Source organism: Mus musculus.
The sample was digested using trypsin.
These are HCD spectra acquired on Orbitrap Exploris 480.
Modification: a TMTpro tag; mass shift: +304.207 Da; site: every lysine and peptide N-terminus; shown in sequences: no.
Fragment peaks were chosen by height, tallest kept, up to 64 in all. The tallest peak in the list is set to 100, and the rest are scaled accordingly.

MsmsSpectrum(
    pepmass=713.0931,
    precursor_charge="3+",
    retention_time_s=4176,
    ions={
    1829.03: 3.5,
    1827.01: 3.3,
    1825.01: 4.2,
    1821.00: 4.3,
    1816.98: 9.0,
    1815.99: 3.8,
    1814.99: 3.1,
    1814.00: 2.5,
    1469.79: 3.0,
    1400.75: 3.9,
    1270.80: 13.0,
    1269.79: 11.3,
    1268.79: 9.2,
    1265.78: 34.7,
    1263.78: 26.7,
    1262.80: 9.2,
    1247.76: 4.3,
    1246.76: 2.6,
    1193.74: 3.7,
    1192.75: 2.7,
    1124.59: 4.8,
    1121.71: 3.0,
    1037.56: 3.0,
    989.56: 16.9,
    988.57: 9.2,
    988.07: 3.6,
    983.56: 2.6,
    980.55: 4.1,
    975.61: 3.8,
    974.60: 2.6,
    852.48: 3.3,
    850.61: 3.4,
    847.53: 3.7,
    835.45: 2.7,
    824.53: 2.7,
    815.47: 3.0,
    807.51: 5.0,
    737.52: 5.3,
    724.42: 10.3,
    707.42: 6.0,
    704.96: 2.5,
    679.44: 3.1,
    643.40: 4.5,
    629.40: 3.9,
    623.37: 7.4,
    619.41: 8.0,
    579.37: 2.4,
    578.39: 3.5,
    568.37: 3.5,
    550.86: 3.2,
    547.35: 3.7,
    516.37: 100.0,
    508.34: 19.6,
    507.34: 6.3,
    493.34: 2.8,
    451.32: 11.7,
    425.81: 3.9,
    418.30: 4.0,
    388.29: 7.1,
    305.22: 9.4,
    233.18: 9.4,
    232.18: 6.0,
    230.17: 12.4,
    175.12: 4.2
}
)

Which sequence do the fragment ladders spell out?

Converting the precursor at m/z 713.0931 (3+) to neutral mass gives 2136.257 Da.

Series: y; read from: C-terminus; start: water plus a proton (19.018):
y1 451.32: +432.30 = K(+304.21)
y2 508.34: +57.02 = G
y3 623.37: +115.03 = D
y4 724.42: +101.05 = T
y5 852.48: +128.06 = Q
y7 1037.56: +185.08 = a mass that would fit A + N, or G + Q
y8 1124.59: +87.03 = S
y10 1400.75: +276.16 = a mass that would fit L/I + Y
Step from the final y ion to the whole peptide (MH+): 736.51 = K(+304.21) with the terminal +304.21

b series, reading in from the N-terminus, initial value a proton (1.007):
b1 737.52: +736.51 = K(+304.21) with the terminal +304.21
b2 850.61: +113.09 = L/I

Between the cleavages of b 850.61 and y 1124.59, by the precursor mass: 163.07 = Y

So far the sequence reads KLYS<gap 185.08>QTDGK, with masses in place of the unread parts. Mass does not tell L from I, so L stands for either.

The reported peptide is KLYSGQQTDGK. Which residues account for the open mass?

GQ weighs 185.080, for the gap of 185.08.
Calculated mass 2136.236 Da; observed 2136.257 Da.

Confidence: 99%
Fragment ions: 305.22 intact tag, 425.81 b2^2, 451.32 y1, 507.34 b3^2, 508.34 y2, 550.86 b4^2, 579.37 b5^2, 623.37 y3, 643.40 b6^2, 707.42 b7^2, 724.42 y4, 737.52 b1, 815.47 b9^2, 835.45 y5-NH3, 850.61 b2, 852.48 y5, 1037.56 y7, 1124.59 y8, 1400.75 y10